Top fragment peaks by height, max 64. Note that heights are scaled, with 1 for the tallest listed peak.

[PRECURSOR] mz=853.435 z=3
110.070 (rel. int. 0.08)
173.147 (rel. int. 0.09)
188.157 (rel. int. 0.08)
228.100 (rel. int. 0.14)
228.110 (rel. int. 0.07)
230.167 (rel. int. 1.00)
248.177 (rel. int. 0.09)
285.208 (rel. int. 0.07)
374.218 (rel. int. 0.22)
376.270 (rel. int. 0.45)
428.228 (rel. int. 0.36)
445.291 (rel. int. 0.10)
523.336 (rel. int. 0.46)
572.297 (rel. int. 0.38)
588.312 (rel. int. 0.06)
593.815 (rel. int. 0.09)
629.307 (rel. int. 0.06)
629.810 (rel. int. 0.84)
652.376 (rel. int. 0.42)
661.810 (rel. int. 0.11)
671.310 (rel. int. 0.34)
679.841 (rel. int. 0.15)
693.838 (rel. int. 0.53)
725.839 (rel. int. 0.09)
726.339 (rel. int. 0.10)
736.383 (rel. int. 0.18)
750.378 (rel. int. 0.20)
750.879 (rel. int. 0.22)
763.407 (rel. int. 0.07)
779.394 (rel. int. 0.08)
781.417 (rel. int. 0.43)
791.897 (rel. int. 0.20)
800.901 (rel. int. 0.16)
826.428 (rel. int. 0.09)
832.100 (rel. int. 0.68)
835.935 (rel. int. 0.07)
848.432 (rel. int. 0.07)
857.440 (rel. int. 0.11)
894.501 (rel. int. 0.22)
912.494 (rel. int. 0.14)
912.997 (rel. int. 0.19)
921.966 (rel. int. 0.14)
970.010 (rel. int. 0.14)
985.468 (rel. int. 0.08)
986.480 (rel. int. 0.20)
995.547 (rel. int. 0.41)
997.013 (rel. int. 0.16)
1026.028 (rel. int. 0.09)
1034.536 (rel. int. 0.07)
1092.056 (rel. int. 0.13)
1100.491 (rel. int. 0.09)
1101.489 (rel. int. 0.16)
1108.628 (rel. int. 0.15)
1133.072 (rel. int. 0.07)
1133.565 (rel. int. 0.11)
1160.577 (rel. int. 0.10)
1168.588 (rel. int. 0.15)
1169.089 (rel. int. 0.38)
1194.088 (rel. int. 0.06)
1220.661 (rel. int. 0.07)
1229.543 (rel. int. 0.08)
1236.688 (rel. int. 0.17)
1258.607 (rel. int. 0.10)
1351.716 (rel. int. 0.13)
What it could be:
- (+229.16)-M(+15.99)DQDK(+229.16)DDQITLEEFK(+229.16)	confident
Mods: a TMT 6/10/11-plex tag on the N-terminus, oxidation on M1, a TMT 6/10/11-plex tag on K5 and a TMT 6/10/11-plex tag on K15 | Monoisotopic mass: 2557.3190 Da | Matched intensity: 49% | Bonds covered: 11 of 14 | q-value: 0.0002 | Protein match: Hippocalcin-like protein 4 (Hpcal4, Q8BGZ1) | Location: 158-172 | Observed mass: 2557.283 Da | Stretches of unproven order: M1-Q3, K5-D6
Assignments: {"230.17": "tag ion", "376.27": "y1", "428.23": "b2-CH4SO", "523.34": "y2", "588.31": "DK(+229.16)D internal", "652.38": "y3", "661.81": "b7²⁺", "671.31": "b4-CH4SO", "725.84": "b8²⁺", "726.34": "b8²⁺ isotope", "763.41": "y4-H2O", "781.42": "y4", "832.10": "prec-CH4SO³⁺", "894.50": "y5", "912.49": "y11²⁺", "913.00": "y11²⁺ isotope", "970.01": "y12²⁺", "995.55": "y6", "1108.63": "y7", "1236.69": "y8", "1258.61": "b7-CH4SO", "1351.72": "y9"}

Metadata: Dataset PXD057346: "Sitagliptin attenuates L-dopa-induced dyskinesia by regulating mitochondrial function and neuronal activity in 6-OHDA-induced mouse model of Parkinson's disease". Taxonomy: Mus musculus. Sample details: run type: fraction series; material: striatum; mixed conditions: vehicle + L-dopa and sitagliptin + L-dopa; fraction: fraction 09. Proteins were proteolysed with trypsin. The fragmentation method was HCD, and the measurements were made on Orbitrap Exploris 240.